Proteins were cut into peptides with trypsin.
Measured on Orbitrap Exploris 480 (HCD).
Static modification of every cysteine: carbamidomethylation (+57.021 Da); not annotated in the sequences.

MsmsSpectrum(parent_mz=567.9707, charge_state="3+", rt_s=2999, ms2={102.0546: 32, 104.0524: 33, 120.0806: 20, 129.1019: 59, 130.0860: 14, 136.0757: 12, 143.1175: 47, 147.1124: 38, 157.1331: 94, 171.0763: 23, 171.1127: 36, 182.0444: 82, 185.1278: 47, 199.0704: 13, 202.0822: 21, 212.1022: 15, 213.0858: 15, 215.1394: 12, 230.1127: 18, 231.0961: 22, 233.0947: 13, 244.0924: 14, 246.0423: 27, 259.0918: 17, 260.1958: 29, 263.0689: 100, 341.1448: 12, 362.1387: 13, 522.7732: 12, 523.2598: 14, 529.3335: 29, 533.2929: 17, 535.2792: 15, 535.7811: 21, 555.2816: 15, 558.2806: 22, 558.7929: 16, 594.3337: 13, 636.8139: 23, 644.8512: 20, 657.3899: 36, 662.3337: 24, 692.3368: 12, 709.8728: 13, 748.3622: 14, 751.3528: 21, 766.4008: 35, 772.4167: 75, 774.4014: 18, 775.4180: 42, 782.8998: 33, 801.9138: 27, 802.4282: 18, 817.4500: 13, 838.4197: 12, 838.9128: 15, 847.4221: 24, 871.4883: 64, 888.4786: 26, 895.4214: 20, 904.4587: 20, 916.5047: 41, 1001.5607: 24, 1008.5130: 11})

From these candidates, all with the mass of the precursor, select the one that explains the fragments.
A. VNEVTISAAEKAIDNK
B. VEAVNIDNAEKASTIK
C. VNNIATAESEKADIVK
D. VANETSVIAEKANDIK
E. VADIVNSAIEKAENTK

The answer is D, VANETSVIAEKANDIK.

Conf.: 99%
Matched peaks:
102.0546  imm E
129.1019  y1-H2O
130.0860  y1-NH3
143.1175  a2
147.1124  y1
171.1127  b2
260.1958  y2
594.3337  y11 2+
644.8512  y12 2+
766.4008  y14 2+
801.9138  y15 2+
888.4786  y8
1001.5607  y9
Probably co-isolated: DM[+15.9949]VDGAPSVVK, 2+, precursor 567.28. Ions: b2 263.0689, b3 362.1387, y5 529.3335, y7 657.3899, y8 772.4167, y9 871.4883